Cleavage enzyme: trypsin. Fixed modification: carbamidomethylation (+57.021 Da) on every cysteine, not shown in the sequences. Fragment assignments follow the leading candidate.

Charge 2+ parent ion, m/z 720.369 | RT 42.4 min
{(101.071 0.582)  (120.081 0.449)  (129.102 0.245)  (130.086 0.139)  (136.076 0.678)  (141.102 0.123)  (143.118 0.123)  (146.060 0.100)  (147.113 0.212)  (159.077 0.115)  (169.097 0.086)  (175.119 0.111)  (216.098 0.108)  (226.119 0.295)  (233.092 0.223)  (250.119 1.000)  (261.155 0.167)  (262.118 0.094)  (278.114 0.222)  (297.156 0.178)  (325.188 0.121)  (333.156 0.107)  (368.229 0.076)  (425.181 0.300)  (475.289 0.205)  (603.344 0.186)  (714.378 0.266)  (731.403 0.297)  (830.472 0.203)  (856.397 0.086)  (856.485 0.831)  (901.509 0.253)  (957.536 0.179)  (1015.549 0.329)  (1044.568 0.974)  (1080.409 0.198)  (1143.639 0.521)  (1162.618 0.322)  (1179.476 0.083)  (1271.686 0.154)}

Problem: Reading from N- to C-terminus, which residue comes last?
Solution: K, that is, lysine.

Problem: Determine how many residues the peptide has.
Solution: Its length is 12 residues.

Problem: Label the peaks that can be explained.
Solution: y1+ +K at 147.113, y4+ +SQI at 475.289, y5+ +Q at 603.344, y6+ +Q at 731.403, y7+ +V at 830.472, y8+ +A at 901.509, y9+ +N at 1015.549, y10+ +F at 1162.618, b2+ +NY at 278.114, b3+ +F at 425.181, y1-H2O+ at 129.102, y1-NH3+ at 130.086, y6-NH3+ at 714.378, a2+ at 250.119, internal QS at 216.098, internal FN at 262.118, internal FNA at 333.156, Imm-Q at 101.071, Imm-F at 120.081, Imm-Y at 136.076

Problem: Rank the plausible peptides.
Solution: NYFNAVQQSQIK (high, 99%)

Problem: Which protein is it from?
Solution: Ig-like domain-containing protein (A0A5K4ECL2), residues 567 to 578 (not unique: other genes encoding it, 1).

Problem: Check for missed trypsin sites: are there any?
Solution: Missed sites: 0.